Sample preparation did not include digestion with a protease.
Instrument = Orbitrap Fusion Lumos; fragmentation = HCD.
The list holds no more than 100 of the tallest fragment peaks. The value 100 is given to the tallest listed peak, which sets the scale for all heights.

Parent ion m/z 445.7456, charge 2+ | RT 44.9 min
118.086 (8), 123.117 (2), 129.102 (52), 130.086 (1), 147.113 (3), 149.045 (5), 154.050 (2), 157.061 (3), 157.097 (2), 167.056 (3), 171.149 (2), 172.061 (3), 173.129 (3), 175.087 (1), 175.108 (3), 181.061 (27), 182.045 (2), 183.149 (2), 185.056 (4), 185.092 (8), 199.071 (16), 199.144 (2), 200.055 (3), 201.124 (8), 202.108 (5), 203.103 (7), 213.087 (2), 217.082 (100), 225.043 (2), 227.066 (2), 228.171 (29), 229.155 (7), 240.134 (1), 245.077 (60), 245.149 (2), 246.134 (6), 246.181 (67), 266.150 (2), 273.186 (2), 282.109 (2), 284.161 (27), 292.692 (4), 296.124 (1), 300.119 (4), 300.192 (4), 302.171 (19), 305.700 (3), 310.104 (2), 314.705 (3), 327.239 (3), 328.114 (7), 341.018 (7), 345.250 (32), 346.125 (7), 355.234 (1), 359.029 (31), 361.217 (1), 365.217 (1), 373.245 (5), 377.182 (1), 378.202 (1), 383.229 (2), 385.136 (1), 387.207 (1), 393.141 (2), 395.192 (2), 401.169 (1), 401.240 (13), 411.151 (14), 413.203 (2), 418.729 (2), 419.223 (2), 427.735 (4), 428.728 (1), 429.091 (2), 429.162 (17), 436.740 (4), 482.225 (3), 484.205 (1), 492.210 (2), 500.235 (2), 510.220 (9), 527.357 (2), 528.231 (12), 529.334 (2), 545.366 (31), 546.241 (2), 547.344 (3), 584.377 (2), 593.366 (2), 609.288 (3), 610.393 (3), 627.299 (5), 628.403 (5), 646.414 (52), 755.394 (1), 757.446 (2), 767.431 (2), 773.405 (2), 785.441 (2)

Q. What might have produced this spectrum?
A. DETTVVKV
Confidence: 99%

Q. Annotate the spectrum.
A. 118.09: y1+, 171.15: int. VV-CO, 173.13: int. TV-CO, 175.11: int. TT-CO, 185.09: int. TT-H2O, 199.14: int. VV, 201.12: int. TV, 203.10: int. TT, 217.08: a2+, 227.07: b2-H2O+, 228.17: y2-H2O+, 229.16: y2-NH3+, 245.08: b2+, 246.18: y2+, 273.19: y5++, 284.16: int. TTV-H2O, 300.19: int. TVV, 302.17: int. TTV, 314.71: y6-H2O++, 327.24: y3-H2O+, 328.11: b3-H2O+, 345.25: y3+, 346.13: b3+, 378.20: b7-H2O++, 387.21: b7++, 401.24: int. TTVV, 429.16: b4-H2O+, 436.74: p-H2O++, 527.36: y5-H2O+, 528.23: b5-H2O+, 545.37: y5+, 546.24: b5+, 627.30: b6-H2O+, 628.40: y6-H2O+, 646.41: y6+, 755.39: b7-H2O+, 757.45: y7-H2O+, 773.41: b7+

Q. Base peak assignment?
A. The m/z 217.082 peak is a2+, meaning the first 2 residues (DE), charge 1+, minus CO.

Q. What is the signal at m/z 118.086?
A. m/z 118.086 is identified as y1+, representing the last residue (V), charge 1+.

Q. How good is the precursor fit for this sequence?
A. Calculated m/z 445.7451 implies an error of +1.1 ppm.

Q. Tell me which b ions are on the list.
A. b2, b3, b5 and b7.